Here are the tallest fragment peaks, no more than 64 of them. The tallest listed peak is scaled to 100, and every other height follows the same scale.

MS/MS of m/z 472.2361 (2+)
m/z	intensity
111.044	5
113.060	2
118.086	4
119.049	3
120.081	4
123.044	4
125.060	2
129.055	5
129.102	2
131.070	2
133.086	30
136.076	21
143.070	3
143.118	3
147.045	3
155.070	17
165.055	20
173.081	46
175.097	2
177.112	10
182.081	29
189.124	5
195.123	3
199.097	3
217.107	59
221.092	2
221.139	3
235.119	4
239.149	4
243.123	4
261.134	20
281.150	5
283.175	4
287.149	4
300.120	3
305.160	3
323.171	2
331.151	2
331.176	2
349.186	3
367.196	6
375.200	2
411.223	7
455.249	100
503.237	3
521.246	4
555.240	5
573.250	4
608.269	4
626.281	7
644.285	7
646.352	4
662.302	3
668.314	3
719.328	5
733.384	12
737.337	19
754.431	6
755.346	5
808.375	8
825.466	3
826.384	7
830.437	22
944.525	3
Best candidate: HPNATFSAV
Confidence in the match: 0.99
Mods: none
Theoretical neutral mass: 942.4559 Da
Mass error: +1.8 ppm
Explained intensity: 21%
Precursor neutral mass: 942.458 Da
Order not shown by the fragments: H1-P2, N3-T5
Peak identities: 118.086 -> y1 +V, 189.124 -> y2 +A, 235.119 -> b2 +HP, 521.246 -> b5 +NAT, 668.314 -> b6 +F, 755.346 -> b7 +S, 826.384 -> b8 +A, 217.107 -> b2-H2O, 331.151 -> b3-H2O, 503.237 -> b5-H2O, 737.337 -> b7-H2O, 808.375 -> b8-H2O, 120.081 -> imm. F

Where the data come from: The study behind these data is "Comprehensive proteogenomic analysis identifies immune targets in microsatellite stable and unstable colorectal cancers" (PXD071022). The material is from Homo sapiens. The sample: material: primary tumor tissue (colon); clinical group: colorectal adenocarcinoma; extract: HLA class I peptides (W6/32 immunoprecipitation). The peptides were measured without protease digestion. What were the spectra measured on? Orbitrap Ascend.